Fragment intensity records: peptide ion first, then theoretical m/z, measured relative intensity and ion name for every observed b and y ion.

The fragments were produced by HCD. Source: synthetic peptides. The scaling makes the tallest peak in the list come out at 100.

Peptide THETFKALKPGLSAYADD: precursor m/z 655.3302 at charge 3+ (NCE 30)
134.045 55% (y1)
235.106 13% (b4++)
239.114 88% (b2)
249.072 100% (y2)
320.109 18% (y3)
368.156 36% (b3)
464.748 6% (b8++)
469.204 13% (b4)
483.172 5% (y4)
528.795 9% (b9++)
605.833 2% (b11++)
616.273 10% (b5)
662.375 8% (b12++)
705.891 8% (b13++)
741.409 58% (b14++)
815.405 8% (b7)
822.941 29% (b15++)
858.459 17% (b16++)
863.438 3% (y16++)
908.400 7% (y9)
915.973 11% (b17++)
928.489 16% (b8)
1036.495 2% (y10)
1056.584 5% (b9)
1220.616 2% (y12)

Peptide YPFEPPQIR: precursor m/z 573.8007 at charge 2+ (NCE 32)
175.119 3% (y1)
261.123 14% (b2)
305.687 13% (y5++)
408.192 6% (b3)
492.269 35% (y8++)
513.314 6% (y4)
537.234 12% (b4)
610.367 100% (y5)
739.410 25% (y6)
886.478 38% (y7)
983.531 7% (y8)

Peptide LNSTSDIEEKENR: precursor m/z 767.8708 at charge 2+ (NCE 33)
175.119 12% (y1)
228.134 65% (b2)
289.162 49% (y2)
315.166 24% (b3)
418.204 29% (y3)
459.238 7% (y7++)
516.751 8% (y8++)
546.299 42% (y4)
560.267 21% (y9++)
610.791 27% (y10++)
618.273 12% (b6)
654.307 71% (y11++)
675.342 48% (y5)
711.329 59% (y12++)
804.385 92% (y6)
917.469 67% (y7)
1032.496 58% (y8)
1119.528 100% (y9)
1220.575 43% (y10)
1246.580 3% (b11)
1307.607 74% (y11)
1421.650 8% (y12)

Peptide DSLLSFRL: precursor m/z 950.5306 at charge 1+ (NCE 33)
203.066 4% (b2)
288.203 5% (y2)
316.150 29% (b3)
429.234 13% (b4)
435.271 7% (y3)
516.266 8% (b5)
522.303 6% (y4)
635.388 4% (y5)
663.335 1% (b6)
748.472 3% (y6)
819.436 19% (b7)
835.504 100% (y7)

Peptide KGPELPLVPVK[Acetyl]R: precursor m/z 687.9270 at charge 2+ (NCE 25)
175.119 6% (y1)
412.219 5% (b4)
425.779 1% (y7++)
482.321 1% (y8++)
525.303 43% (b5)
541.346 21% (y4)
595.369 18% (y10++)
623.880 16% (y11++)
640.414 5% (y5)
735.440 3% (b7)
753.498 3% (y6)
834.508 13% (b8)
850.551 100% (y7)
963.635 12% (y8)
1189.730 1% (y10)
1200.735 4% (b11)
1246.752 12% (y11)

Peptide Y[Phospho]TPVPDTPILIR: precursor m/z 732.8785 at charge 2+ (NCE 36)
175.119 7% (y1)
288.203 1% (y2)
345.085 12% (b2)
401.287 2% (y3)
442.137 4% (b3)
462.779 8% (y8++)
541.206 1% (b4)
611.424 11% (y5)
712.472 42% (y6)
827.499 6% (y7)
924.551 100% (y8)
1023.620 2% (y9)
1120.672 10% (y10)

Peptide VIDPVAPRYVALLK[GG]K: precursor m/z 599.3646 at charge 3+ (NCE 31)
147.113 3% (y1)
213.160 18% (b2)
328.187 10% (b3)
389.251 9% (y2)
502.335 3% (y3)
601.374 8% (y9++)
615.419 2% (y4)
636.893 13% (y10++)
686.427 10% (y11++)
734.954 100% (y12++)
792.467 78% (y13++)
849.009 8% (y14++)
1201.742 1% (y9)

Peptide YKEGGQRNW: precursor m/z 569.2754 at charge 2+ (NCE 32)
292.166 11% (b2)
421.208 10% (b3)
467.230 3% (b8++)
475.241 2% (y3)
487.744 24% (y8++)
660.321 11% (y5)
717.343 44% (y6)
846.385 100% (y7)
933.454 2% (b8)
974.480 2% (y8)

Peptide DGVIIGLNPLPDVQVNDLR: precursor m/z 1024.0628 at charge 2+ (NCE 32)
173.056 2% (b2)
175.119 5% (y1)
272.124 85% (b3)
288.203 33% (y2)
385.208 62% (b4)
403.230 3% (y3)
498.292 11% (b5)
517.273 7% (y4)
528.278 5% (y9++)
555.314 29% (b6)
616.341 7% (y5)
633.346 5% (y11++)
668.398 10% (b7)
690.367 3% (y12++)
744.400 10% (y6)
782.441 5% (b8)
831.962 2% (y15++)
843.468 22% (y7)
879.493 3% (b9)
958.495 3% (y8)
1055.548 66% (y9)
1168.632 6% (y10)
1265.685 100% (y11)
1379.728 32% (y12)
1492.812 5% (y13)
1549.833 19% (y14)
1662.917 4% (y15)

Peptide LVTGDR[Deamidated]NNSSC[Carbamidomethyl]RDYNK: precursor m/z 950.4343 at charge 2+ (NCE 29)
147.113 3% (y1)
213.160 16% (b2)
261.156 12% (y2)
314.207 3% (b3)
424.219 12% (y3)
629.267 9% (y10++)
707.810 8% (y11++)
793.834 7% (y13++)
844.358 19% (y14++)
893.892 3% (y15++)
942.410 100% (y7)
1029.442 7% (y8)
1143.485 7% (y9)
1257.528 18% (y10)

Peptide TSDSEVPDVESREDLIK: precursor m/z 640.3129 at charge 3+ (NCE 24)
147.113 2% (y1)
189.087 30% (b2)
304.114 9% (b3)
373.281 2% (y3)
391.146 5% (b4)
430.745 1% (y7++)
520.189 6% (b5)
544.801 5% (y9++)
619.257 6% (b6)
650.841 68% (y11++)
700.375 33% (y12++)
764.896 22% (y13++)
808.412 39% (y14++)
865.926 100% (y15++)
909.442 15% (y16++)
1300.674 3% (y11)

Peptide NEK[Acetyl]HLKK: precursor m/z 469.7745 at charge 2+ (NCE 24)
147.113 100% (y1)
244.093 40% (b2)
275.208 49% (y2)
348.232 17% (y5++)
388.292 24% (y3)
396.722 20% (b6++)
412.753 59% (y6++)
414.198 27% (b3)
525.351 41% (y4)
551.257 34% (b4)
664.341 63% (b5)
695.456 100% (y5)
792.436 73% (b6)
824.499 9% (y6)

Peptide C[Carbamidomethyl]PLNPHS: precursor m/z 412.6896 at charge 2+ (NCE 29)
106.050 3% (y1)
243.109 60% (y2)
258.091 7% (b2)
332.674 63% (y6++)
340.162 100% (y3)
360.168 9% (b6++)
371.175 18% (b3)
454.204 20% (y4)
485.218 27% (b4)
567.289 39% (y5)
582.270 10% (b5)
664.341 40% (y6)